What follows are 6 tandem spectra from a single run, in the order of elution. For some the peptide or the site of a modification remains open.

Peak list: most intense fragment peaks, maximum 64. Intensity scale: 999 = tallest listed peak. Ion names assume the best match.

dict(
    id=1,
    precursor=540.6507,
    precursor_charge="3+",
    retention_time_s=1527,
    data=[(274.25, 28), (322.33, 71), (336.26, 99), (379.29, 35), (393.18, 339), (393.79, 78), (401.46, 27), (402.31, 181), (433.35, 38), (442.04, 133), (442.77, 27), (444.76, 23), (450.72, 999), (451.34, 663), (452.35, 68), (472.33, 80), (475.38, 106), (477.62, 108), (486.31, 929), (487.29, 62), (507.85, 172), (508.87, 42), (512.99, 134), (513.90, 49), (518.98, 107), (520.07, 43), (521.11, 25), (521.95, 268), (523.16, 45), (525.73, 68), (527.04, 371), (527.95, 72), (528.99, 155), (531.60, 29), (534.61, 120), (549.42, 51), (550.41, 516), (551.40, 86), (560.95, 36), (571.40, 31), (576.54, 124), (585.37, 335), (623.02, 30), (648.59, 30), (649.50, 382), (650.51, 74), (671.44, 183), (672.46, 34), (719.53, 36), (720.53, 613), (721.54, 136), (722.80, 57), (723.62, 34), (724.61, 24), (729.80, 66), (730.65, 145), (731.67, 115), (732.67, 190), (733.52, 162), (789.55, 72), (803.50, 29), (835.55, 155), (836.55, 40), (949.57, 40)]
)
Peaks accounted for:
451.34: y1 +K[TMTpro]
550.41: y2 +V
649.50: y3 +V
720.53: y4 +A
835.55: y5 +N[Deamidated]
949.57: y6 +N
475.38: y6++
671.44: b3 +[TMTpro]-QTH
336.26: b3++
393.18: b4++ +N
450.72: b5++ +N[Deamidated]
486.31: b6++ +A
585.37: b8++ +VV
527.04: b7-H2O++
576.54: b8-H2O++
452.35: y1 13C
551.40: y2 13C
650.51: y3 13C
672.46: b3 13C
721.54: y4 13C
836.55: y5 13C
Top hit: [TMTpro]-QTHNN[Deamidated]AVVK[TMTpro]
How sure: highly likely
Other candidates: [TMTpro]-QTHN[Deamidated]NAVVK[TMTpro] (less likely)
Modified residues: a TMTpro tag on the N-terminus, deamidation on N5 and a TMTpro tag on K9; Molecular formula: C58[13C]14H120N16[15N]4O21; Calculated monoisotopic mass: 1618.9288 Da; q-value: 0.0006; Protein's organism: Homo sapiens

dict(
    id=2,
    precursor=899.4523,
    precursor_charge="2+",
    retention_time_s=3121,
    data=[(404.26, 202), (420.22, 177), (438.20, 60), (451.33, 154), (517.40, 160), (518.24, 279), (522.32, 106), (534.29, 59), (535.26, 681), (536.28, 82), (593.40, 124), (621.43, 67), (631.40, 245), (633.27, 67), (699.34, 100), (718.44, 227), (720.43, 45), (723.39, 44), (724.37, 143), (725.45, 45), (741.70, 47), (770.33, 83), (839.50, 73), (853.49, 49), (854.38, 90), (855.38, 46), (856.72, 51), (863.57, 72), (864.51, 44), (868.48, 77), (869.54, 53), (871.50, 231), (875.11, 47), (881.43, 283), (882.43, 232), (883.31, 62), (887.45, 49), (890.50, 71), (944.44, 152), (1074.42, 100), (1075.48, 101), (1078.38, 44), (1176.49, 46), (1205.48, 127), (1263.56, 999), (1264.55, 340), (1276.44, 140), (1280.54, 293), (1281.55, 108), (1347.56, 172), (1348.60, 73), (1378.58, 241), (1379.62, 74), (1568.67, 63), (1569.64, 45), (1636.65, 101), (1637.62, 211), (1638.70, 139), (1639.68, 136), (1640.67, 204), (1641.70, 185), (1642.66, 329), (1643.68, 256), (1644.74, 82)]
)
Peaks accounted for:
451.33: y1 +K[TMTpro]
522.32: y2 +A
593.40: y3 +A
724.37: y4 +M
887.45: y5 +Y
944.44: y6 +G
1075.48: y7 +M
1176.49: y8 +T
1263.56: y9 +S
1378.58: y10 +N[Deamidated]
420.22: b1 +[TMTpro]-D
535.26: b2 +N[Deamidated]
723.39: b4 +ST
854.38: b5 +M
1074.42: b7 +GY
1205.48: b8 +M
1276.44: b9 +A
1347.56: b10 +A
518.24: b2-NH3
890.50: parent-H2O++
536.28: b2 13C
725.45: y4 13C
855.38: b5 13C
1264.55: y9 13C
1348.60: b10 13C
1379.62: y10 13C
Top hit: [TMTpro]-DN[Deamidated]STMGYMAAK[TMTpro]
How sure: highly likely
Modified residues: a TMTpro tag on the N-terminus, deamidation on N2 and a TMTpro tag on K11; Molecular formula: C64[13C]14H126N14[15N]4O25S2; Calculated monoisotopic mass: 1796.8934 Da; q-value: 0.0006; Protein's organism: Homo sapiens

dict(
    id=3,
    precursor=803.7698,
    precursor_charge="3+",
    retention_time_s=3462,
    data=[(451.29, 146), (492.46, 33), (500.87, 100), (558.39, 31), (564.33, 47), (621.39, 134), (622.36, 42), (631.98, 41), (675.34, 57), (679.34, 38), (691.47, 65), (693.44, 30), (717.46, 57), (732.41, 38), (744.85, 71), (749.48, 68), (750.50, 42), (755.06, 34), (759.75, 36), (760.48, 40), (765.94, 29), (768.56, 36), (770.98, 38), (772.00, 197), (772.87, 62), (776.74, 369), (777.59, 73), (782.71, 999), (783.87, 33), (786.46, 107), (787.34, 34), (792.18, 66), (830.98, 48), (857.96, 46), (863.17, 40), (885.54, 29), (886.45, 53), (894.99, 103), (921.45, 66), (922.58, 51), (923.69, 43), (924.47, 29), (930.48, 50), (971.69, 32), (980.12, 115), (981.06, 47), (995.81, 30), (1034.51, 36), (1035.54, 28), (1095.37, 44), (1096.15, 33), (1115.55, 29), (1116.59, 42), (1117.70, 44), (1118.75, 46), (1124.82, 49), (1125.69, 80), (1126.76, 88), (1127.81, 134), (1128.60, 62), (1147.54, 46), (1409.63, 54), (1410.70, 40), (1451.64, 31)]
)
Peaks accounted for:
451.29: y1 +K[TMTpro]
564.33: y2 +I
621.39: y3 +G
749.48: y4 +Q
500.87: y6++ +NH
1115.55: y7 +N[Deamidated]
631.98: y8++ +M[Oxidation]
744.85: y10++ +LL
693.44: b4
921.45: b6 +VE
1034.51: b7 +L
1147.54: b8 +L
1409.63: b10 +M[Oxidation]N[Deamidated]
830.98: b12++ +NH
894.99: b13++ +Q
980.12: b15++ +GI
732.41: y4-NH3
675.34: b4-H2O
622.36: y3 13C
750.50: y4 13C
1035.54: b7 13C
1410.70: b10 13C
Top hit: [TMTpro]-DVSSVELLM[Oxidation]N[Deamidated]NHQGIK[TMTpro]
How sure: highly likely
Other candidates: [TMTpro]-DVSSVELLM[Oxidation]NN[Deamidated]HQGIK[TMTpro] (less likely)
Modified residues: a TMTpro tag on the N-terminus, oxidation on M9, deamidation on N10 and a TMTpro tag on K16; Molecular formula: C91[13C]14H175N23[15N]4O34S; Calculated monoisotopic mass: 2408.2867 Da; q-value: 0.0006; Protein's organism: Homo sapiens

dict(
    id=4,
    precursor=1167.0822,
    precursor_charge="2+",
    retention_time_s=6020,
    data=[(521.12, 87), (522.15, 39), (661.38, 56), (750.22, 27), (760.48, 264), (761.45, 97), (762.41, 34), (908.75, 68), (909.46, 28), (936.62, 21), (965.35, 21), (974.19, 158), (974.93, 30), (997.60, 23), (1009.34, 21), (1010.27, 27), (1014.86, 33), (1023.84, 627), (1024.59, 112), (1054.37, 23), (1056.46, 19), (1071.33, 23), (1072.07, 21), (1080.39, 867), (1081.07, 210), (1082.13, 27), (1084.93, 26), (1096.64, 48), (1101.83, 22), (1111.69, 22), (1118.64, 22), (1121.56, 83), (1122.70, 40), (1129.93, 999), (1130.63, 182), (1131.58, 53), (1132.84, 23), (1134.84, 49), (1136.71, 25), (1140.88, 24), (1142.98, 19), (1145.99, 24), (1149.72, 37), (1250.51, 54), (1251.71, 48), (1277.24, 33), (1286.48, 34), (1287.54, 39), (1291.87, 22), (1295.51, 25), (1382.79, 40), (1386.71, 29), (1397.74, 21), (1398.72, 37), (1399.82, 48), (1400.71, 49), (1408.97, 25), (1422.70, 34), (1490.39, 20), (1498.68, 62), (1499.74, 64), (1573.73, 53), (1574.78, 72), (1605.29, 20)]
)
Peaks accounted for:
1573.73: y14
661.38: b3 +[TMTpro]-NLE
760.48: b4 +V
1121.56: b7 +PTY
1250.51: b8 +E
1397.74: b9 +F
1498.68: b10 +T
761.45: b4 13C
1122.70: b7 13C
1251.71: b8 13C
1499.74: b10 13C
Top hit: [TMTpro]-NLEVPTYEFTSDDMVIVG
How sure: highly likely
Modified residues: a TMTpro tag on the N-terminus; Molecular formula: C98[13C]7H162N20[15N]2O35S; Calculated monoisotopic mass: 2332.1469 Da; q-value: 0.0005

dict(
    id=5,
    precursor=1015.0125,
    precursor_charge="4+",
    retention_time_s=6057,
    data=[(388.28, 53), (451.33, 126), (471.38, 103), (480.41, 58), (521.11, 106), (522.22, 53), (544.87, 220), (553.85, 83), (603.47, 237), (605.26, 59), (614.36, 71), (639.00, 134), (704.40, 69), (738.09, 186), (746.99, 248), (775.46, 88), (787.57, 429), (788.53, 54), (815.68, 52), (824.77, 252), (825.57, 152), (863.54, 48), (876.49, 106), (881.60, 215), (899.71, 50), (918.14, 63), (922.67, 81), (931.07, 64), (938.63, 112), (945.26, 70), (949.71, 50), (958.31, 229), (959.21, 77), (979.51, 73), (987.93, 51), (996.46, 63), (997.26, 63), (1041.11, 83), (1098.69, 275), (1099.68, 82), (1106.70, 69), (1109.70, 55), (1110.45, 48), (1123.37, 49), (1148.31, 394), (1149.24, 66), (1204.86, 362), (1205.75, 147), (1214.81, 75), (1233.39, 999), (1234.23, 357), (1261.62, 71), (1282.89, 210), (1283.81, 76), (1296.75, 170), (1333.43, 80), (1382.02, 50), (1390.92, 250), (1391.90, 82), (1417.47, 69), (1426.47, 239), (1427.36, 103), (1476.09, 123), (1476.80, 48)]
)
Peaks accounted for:
918.14: y16++
1041.11: y18++ +FV
1098.69: y19++ +D
1148.31: y20++ +V
1204.86: y21++ +L
1233.39: y22++ +G
1282.89: y23++ +V
1333.43: y24++ +T
1390.92: y25++ +D
1426.47: y26++ +A
1476.09: y27++ +V
605.26: b3 +[TMTpro]-GEN
704.40: b4 +V
775.46: b5 +A
876.49: b6 +T
1106.70: b8 +TE
553.85: b8++
603.47: b9++ +V
639.00: b10++ +A
746.99: b12++ +DT
881.60: b15++ +VGL
979.51: b17-H2O++
Top hit: [TMTpro]-GENVATTEVADTVGLVDFVQEVNVYGVHVPDHEGR selected as M+1
How sure: highly likely
Modified residues: a TMTpro tag on the N-terminus; Molecular formula: C171[13C]7H276N46[15N]2O60; Calculated monoisotopic mass: 4055.0197 Da; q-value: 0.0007; Protein's organism: Homo sapiens

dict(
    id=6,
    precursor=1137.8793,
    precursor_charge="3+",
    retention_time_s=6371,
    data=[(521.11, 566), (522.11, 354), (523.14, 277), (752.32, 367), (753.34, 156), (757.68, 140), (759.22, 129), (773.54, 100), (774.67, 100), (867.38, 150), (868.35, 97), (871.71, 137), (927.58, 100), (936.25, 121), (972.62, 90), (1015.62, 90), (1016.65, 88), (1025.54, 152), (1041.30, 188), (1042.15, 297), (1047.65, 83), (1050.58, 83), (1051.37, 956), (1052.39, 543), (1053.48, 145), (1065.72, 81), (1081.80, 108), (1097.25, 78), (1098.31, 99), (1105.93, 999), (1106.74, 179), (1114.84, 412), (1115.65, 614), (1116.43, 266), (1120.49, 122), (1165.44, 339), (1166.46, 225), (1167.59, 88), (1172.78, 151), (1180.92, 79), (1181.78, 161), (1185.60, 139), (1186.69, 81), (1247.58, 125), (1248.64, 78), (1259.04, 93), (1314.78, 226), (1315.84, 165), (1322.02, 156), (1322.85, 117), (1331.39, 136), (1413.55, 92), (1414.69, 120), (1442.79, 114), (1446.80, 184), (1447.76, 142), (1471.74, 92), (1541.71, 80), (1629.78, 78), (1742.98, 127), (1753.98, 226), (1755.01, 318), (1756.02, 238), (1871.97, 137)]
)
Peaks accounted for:
752.32: y6
867.38: y7 +D
1051.37: y9 +PS
1165.44: y10 +N
1413.55: y12 +TF
1541.71: y13 +Q
773.54: b4
1015.62: b6 +EL
1114.84: b7 +V
1185.60: b8 +A
1314.78: b9 +E
1442.79: b10 +Q
871.71: b13++ +ADL
936.25: b14++ +E
1050.58: b16++ +QT
1180.92: b18++ +FN
753.34: y6 13C
868.35: y7 13C
1052.39: y9 13C
1166.46: y10 13C
1186.69: b8 13C
1315.84: b9 13C
Top hit: [TMTpro]-QQLVELVAEQADLEQTFNPSDPDC[Trioxidation]VDR
How sure: less likely

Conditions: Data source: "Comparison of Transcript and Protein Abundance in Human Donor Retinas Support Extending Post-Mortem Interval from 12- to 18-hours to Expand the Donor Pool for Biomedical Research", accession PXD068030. The specimen is from Homo sapiens. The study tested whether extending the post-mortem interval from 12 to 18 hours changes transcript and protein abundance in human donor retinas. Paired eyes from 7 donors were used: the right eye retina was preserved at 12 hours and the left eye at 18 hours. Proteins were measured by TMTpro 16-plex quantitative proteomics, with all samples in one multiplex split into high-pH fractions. Sample details: material: retina (macular punch inferior to fovea); mixed in multiplex: post-mortem interval 12 h and 18 h, 7 donors; fraction: high pH fraction 22% acetonitrile. Protease for the digest: trypsin. Fragmentation by CID; spectra measured on Orbitrap Eclipse. Fragment tolerance: 0.5 m/z.